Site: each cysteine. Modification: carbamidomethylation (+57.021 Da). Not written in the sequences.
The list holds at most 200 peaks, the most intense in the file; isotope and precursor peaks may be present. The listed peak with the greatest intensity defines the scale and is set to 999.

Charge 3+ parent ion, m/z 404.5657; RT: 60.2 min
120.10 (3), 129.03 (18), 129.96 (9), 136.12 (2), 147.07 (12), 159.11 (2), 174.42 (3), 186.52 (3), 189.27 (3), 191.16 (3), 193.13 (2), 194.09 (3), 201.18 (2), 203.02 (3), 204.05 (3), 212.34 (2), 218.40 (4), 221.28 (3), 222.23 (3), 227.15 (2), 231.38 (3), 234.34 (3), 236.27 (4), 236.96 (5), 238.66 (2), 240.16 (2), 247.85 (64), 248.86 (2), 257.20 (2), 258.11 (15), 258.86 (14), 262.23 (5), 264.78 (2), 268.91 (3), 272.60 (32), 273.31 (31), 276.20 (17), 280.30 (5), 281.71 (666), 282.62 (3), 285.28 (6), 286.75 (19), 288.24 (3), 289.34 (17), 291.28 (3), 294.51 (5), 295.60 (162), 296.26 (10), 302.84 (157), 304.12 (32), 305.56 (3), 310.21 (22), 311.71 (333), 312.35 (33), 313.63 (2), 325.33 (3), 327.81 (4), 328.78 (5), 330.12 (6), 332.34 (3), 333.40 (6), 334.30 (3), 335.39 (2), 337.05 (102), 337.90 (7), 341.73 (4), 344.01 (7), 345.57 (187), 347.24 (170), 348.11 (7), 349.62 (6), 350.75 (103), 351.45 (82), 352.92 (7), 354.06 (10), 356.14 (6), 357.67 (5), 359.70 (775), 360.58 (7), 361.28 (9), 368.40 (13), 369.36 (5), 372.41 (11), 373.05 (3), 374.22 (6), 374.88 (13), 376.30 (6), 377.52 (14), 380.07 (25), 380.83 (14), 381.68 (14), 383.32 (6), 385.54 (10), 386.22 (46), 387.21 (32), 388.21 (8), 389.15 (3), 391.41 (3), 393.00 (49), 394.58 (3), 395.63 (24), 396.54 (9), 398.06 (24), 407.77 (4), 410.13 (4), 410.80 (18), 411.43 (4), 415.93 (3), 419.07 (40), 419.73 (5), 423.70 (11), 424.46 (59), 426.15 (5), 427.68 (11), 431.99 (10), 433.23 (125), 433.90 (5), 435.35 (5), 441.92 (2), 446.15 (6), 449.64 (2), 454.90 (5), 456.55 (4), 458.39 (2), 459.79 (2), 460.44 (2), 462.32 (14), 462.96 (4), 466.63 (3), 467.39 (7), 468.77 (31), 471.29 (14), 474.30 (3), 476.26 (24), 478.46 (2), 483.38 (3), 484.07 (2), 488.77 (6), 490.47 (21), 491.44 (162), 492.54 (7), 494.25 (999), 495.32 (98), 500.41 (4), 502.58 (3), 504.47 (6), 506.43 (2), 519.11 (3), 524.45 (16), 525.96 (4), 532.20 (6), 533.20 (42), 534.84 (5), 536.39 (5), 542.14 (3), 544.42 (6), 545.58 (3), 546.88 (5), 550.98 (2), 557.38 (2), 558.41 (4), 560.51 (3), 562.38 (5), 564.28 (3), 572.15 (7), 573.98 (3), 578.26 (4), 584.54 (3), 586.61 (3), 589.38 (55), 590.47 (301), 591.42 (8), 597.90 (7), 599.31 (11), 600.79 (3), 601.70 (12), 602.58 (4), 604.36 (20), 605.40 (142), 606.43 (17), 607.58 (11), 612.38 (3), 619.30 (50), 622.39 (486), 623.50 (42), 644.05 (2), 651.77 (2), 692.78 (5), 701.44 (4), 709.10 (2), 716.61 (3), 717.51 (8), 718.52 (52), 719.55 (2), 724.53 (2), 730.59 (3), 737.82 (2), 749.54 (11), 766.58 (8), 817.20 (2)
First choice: QIPLHEFVTK
Probability correct: 90%
Competing matches: n/a
Modified residues: none
Calculated monoisotopic mass: 1210.6710 Da
Precursor error: +3.5 ppm
Order taken from the database: Q1-H5, V8-K10
Explained peaks: 347.24: y3; 494.25: y4; 247.85: y4 2+; 312.35: y5 2+; 589.38: b5; 295.60: b5 2+; 718.52: b6; 359.70: b6 2+; 433.23: b7 2+; 476.26: y4-H2O; 605.40: y5-H2O; 350.75: b6-H2O 2+; 495.32: y4 M+1; 606.43: y5-H2O M+1; 719.55: b6 M+1

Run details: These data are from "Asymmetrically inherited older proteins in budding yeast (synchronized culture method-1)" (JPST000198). The sample originates from Saccharomyces cerevisiae. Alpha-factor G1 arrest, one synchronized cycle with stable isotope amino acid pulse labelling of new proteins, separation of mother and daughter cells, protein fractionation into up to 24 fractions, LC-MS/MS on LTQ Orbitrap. Conditions of this sample: material: mother cells; treatment: alpha-factor synchronization; time: one cell cycle after G1 release; fraction: fraction 9. The enzyme used for digestion was trypsin. Instrument: LTQ Orbitrap. The fragment scans are low resolution (about ±0.5 m/z).